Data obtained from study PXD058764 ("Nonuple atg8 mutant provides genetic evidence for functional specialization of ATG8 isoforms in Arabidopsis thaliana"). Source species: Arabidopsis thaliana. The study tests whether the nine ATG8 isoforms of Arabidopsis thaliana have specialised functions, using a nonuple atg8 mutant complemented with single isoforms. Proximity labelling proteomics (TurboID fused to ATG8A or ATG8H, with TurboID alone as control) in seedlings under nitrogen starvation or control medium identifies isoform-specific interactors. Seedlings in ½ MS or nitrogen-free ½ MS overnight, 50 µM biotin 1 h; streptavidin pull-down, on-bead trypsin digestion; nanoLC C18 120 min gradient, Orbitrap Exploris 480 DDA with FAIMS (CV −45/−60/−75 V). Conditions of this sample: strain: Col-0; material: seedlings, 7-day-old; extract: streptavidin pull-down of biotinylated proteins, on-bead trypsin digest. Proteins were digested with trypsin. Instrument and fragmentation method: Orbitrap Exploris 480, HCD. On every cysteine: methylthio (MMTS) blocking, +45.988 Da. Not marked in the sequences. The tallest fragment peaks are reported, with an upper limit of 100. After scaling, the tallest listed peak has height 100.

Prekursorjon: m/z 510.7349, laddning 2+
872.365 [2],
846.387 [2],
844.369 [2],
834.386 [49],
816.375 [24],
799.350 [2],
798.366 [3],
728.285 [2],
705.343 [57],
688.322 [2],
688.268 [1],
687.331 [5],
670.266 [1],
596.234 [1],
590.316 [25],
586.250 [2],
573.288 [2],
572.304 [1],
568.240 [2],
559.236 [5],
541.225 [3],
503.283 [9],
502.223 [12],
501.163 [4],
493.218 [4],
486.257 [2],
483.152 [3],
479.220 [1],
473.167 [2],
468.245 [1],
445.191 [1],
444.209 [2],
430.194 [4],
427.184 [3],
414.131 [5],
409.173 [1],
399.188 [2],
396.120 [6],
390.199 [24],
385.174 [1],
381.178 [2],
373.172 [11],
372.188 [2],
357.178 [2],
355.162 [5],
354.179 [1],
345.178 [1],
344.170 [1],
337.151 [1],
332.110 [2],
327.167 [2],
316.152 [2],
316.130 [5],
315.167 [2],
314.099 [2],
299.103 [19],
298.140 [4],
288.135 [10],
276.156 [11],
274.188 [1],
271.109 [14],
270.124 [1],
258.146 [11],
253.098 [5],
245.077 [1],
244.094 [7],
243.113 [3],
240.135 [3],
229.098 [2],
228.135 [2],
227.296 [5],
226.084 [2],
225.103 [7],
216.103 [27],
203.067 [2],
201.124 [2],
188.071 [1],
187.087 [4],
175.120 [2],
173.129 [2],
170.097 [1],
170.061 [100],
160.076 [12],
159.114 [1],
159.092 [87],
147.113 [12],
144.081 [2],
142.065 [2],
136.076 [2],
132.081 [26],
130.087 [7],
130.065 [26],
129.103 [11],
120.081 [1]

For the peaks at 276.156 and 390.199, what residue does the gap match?
A difference of 114.043 is observed; it matches asparagine (N), residue mass 114.043.

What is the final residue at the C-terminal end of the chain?
Lysine, K.

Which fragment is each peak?
147.113 y1
276.156 y2
390.199 y3
503.283 y4
590.316 y5
705.343 y6
834.386 y7
316.130 b2
129.103 y1-H2O
130.087 y1-NH3
258.146 y2-H2O
372.188 y3-H2O
373.172 y3-NH3
486.257 y4-NH3
572.304 y5-H2O
573.288 y5-NH3
687.331 y6-H2O
688.322 y6-NH3
344.170 y6-H2O^2+
816.375 y7-H2O
728.285 b6-NH3
288.135 a2
502.223 precursor-NH3^2+
173.129 internal SL-CO
201.124 internal SL
203.067 internal DS
226.084 internal NE-H2O
228.135 internal LN
244.094 internal NE
245.077 internal ED
298.140 internal DSL-H2O
314.099 internal EDS-H2O
315.167 internal SLN
316.152 internal DSL
332.110 internal EDS
357.178 internal LNE
430.194 internal DSLN
444.209 internal SLNE
445.191 internal EDSL
159.092 immonium W

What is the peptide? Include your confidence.
WEDSLNEK
Match probability: 99%
Runners-up: -

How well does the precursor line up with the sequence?
Using the theoretical m/z of 510.7353, one obtains an error of -0.7 ppm.

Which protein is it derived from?
DUF676 domain-containing protein (Q9LU56), residues 263 to 270 (shared; other genes: 3).

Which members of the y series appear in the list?
y1, y2, y3, y4, y5, y6 and y7.